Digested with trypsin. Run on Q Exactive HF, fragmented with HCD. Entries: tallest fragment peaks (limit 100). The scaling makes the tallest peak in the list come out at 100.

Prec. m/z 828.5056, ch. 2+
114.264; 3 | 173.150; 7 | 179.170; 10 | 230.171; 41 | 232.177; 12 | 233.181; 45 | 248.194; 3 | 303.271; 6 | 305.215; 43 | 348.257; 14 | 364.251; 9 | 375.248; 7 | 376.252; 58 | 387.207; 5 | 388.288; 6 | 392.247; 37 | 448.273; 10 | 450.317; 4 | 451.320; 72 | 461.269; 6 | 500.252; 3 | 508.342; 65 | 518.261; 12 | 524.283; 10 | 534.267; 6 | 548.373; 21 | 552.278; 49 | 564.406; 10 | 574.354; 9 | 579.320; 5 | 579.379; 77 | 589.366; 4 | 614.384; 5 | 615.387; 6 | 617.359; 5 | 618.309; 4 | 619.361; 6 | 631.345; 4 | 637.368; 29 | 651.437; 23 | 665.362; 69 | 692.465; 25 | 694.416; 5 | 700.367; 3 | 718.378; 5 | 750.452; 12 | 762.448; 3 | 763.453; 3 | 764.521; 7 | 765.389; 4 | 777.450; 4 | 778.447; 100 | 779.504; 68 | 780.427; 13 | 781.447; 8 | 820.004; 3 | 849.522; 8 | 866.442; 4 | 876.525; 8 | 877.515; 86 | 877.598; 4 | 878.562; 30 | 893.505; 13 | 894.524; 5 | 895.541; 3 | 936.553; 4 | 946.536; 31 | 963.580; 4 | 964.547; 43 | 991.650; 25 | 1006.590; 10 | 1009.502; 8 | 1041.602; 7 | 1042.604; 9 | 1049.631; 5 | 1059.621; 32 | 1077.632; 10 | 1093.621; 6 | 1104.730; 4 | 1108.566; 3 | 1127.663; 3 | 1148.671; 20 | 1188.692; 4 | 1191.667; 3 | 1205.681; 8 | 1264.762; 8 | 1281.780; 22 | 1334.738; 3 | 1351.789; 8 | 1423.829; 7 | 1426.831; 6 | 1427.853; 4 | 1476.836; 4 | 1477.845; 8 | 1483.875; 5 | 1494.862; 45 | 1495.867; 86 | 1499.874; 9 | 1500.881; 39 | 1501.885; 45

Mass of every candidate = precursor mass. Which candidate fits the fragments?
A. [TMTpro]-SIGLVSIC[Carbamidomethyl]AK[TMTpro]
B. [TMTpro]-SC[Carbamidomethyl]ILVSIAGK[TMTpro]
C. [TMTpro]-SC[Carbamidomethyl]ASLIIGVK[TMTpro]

Option B, [TMTpro]-SC[Carbamidomethyl]ILVSIAGK[TMTpro].

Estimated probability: 99%
Peak assignments:
b4	778.45
b5	877.52
y3	579.38
y1	451.32
b3	665.36
y5	779.50
y2	508.34
b2	552.28
b6	964.55
whole tag	305.22
b1	392.25
b7-H2O	1059.62
b6-H2O	946.54
y6	878.56
a3	637.37
y4	692.47
y7	991.65
b8	1148.67
a4	750.45
a2	524.28
b7	1077.63
a1	364.25
a5	849.52
y9	1264.76
b9	1205.68
b2-H2O	534.27
int. C[Carbamidomethyl]IL	387.21
a7	1049.63
a6	936.55
y8	1104.73